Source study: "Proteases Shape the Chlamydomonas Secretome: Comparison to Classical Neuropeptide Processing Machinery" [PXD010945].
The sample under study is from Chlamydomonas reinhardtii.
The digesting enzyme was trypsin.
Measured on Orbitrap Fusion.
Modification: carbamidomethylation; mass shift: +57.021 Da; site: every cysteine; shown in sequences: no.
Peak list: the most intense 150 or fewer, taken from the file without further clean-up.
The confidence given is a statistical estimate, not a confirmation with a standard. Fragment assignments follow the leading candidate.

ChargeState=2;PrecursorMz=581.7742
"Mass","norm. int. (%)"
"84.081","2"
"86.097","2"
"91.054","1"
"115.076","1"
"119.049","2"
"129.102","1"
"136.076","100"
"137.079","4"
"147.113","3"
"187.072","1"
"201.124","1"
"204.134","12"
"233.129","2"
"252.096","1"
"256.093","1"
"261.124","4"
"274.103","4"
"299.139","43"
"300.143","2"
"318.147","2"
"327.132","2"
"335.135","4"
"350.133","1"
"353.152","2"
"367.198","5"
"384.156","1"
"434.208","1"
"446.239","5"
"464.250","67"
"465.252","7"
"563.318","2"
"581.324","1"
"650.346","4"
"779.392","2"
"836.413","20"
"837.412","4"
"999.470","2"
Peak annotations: 147.113 y1 +K, 204.134 y2 +G, 367.198 y3 +Y, 464.250 y4 +P, 563.318 y5 +V, 650.346 y6 +S, 779.392 y7 +E, 836.413 y8 +G, 999.470 y9 +Y, 327.132 b2 +YY, 384.156 b3 +G, 129.102 y1-H2O, 446.239 y4-H2O, 299.139 a2, 187.072 int GE, 233.129 int PY-CO, 256.093 int GES-H2O, 261.124 int PY, 274.103 int GES, 318.147 int PYG, 350.133 int YGE, 84.081 immonium K-NH3, 136.076 immonium Y, 137.079 immonium Y iso1, 300.143 a2 iso1, 465.252 y4 iso1, 837.412 y8 iso1
Possible sequences:
1. YYGESVPYGK, very strong
Modifications: none | Precursor error: -0.3 ppm | Matched intensity: 95% | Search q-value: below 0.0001 | Residues whose order the peaks leave open: none